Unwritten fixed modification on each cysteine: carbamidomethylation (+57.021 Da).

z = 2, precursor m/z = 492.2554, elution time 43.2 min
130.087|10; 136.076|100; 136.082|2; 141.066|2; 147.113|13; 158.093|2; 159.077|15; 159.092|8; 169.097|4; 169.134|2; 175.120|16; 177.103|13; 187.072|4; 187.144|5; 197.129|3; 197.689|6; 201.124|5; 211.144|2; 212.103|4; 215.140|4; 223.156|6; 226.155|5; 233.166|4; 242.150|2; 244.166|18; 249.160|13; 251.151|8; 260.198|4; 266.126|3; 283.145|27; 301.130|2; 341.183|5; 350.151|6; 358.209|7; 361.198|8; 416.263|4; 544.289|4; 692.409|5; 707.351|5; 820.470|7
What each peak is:
147.11	y1 +K
244.17	y2 +P
358.21	y3 +N
544.29	y4 +W
707.35	y5 +Y
130.09	y1-NH3
226.16	y2-H2O
341.18	y3-NH3
249.16	a2
212.10	internal-NP
301.13	internal-WN
350.15	internal-YW
136.08	immonium Y
159.09	immonium W
Best match: LYYWNPK - 0.99
Modifications: none
Molecular formula: C50H66N10O11
Intensity explained: 55%
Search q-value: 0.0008
Neutral mass: 982.496 Da
Residues whose order the peaks leave open: L1-Y2

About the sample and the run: Taxonomy: Equus caballus. Conditions of this sample: material: dental pulp of cheek tooth; extract: guanidine hydrochloride extract. Protease for the digest: trypsin. Measurements were performed with Q Exactive HF as the instrument.